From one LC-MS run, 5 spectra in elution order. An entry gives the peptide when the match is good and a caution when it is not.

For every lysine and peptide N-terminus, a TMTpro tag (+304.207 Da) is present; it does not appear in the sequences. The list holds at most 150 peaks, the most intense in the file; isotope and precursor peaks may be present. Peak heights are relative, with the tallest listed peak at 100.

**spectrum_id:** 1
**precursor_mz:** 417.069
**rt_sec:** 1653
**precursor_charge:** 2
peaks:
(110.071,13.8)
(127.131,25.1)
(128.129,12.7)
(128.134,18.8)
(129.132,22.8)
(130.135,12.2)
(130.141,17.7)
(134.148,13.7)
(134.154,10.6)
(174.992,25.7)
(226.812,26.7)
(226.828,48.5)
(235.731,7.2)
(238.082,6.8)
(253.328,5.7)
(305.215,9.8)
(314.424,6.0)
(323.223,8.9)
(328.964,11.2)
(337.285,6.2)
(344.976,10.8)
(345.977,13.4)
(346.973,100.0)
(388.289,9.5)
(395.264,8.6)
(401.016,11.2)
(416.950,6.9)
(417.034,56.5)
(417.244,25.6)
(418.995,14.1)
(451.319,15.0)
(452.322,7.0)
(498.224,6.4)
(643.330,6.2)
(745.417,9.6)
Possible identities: none found

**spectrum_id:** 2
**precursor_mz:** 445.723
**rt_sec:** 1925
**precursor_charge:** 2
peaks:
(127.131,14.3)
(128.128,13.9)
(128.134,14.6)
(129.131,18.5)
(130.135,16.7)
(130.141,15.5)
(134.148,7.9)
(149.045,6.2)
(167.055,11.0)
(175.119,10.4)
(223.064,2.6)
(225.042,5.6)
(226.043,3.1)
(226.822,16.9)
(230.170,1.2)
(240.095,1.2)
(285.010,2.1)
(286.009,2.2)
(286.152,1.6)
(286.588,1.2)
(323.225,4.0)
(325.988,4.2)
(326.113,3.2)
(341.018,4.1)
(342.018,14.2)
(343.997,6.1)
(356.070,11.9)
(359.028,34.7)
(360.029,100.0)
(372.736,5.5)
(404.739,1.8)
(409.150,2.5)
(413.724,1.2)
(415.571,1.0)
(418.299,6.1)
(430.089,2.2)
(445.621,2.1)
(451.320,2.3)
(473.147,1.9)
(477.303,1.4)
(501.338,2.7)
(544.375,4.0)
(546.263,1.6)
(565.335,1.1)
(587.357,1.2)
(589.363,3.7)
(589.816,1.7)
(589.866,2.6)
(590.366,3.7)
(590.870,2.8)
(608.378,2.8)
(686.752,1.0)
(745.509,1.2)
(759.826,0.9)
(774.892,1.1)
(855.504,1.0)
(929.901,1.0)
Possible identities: unassigned

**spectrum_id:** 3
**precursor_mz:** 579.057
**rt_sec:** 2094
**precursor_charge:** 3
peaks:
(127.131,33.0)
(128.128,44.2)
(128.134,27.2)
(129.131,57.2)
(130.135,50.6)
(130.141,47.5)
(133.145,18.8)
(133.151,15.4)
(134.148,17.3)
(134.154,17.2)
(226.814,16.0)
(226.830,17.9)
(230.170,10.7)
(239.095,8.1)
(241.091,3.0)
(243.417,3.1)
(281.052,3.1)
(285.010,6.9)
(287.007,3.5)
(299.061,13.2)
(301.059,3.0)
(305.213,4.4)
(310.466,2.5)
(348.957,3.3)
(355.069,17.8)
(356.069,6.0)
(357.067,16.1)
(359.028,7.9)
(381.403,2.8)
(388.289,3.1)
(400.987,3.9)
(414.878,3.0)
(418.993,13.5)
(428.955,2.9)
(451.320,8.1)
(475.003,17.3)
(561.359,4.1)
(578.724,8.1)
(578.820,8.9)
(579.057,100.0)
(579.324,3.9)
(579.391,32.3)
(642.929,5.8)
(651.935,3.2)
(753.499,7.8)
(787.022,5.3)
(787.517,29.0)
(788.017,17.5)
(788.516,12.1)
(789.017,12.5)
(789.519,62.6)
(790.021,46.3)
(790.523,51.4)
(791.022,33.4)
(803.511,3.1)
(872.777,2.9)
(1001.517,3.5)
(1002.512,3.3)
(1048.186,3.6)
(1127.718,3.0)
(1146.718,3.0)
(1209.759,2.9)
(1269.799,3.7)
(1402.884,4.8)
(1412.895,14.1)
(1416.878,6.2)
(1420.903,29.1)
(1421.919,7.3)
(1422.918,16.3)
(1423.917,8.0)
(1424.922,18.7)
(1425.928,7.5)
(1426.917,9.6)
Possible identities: no reliable match

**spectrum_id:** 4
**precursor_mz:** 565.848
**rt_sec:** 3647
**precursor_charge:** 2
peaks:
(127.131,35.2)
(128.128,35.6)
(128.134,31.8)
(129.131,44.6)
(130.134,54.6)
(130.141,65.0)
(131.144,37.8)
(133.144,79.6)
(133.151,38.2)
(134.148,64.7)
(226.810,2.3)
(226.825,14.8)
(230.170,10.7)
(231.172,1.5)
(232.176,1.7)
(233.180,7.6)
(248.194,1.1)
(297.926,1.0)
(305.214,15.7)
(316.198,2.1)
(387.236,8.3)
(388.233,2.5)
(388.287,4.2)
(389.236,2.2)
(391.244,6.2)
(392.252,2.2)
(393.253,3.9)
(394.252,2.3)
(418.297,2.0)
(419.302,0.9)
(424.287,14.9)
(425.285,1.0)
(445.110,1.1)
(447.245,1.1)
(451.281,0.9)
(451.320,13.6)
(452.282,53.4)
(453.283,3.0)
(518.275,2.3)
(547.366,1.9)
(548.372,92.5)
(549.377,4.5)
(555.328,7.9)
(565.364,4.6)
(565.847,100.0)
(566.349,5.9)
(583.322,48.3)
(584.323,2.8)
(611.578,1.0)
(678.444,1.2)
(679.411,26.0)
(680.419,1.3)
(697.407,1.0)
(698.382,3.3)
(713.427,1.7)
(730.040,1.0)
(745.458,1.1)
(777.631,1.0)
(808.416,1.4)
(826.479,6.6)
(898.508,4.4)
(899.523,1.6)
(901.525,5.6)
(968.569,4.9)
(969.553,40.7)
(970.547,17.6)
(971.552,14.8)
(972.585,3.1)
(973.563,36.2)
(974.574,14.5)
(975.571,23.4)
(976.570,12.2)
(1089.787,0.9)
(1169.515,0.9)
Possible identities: unknown

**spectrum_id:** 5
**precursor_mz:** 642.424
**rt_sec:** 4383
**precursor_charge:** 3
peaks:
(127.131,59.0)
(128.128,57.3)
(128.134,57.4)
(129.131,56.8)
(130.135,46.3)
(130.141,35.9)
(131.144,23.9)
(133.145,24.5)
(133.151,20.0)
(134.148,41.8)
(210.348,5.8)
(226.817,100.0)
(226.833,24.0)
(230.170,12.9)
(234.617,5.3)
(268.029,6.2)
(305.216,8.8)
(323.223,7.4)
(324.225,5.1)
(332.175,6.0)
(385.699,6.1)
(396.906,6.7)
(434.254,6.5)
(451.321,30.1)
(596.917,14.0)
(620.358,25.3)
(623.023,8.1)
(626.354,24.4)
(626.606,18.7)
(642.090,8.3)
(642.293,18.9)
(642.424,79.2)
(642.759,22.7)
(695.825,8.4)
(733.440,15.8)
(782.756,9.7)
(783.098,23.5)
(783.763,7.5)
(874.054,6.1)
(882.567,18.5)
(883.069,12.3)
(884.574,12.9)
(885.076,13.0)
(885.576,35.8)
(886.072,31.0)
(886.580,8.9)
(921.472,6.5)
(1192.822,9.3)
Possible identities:
#1 SIDLPIVKK - tentative, 60%
Assignments:
reporter 127.131
reporter 128.128
reporter 128.134
reporter 129.131
reporter 130.135
reporter 130.141
reporter 131.144
reporter 133.145
reporter 133.151
reporter 134.148
tag ion 305.216
internal-LPI 324.225
y1 451.321
y5++ 596.917
b3 620.358
precursor+++ 642.424
precursor+++ iso1 642.759
b4 733.440
y5 1192.822

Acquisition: Sample: Bdellovibrio bacteriovorus HD100. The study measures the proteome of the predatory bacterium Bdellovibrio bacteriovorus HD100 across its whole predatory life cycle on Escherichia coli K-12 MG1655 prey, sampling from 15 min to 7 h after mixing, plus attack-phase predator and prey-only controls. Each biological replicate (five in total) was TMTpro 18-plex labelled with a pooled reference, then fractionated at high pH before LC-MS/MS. Sample conditions: strain: HD100 and K-12 MG1655; material: cell pellet; genotype: wild type; medium: Ca/HEPES buffer. Proteins were proteolysed with trypsin. Measured on Orbitrap Fusion Lumos.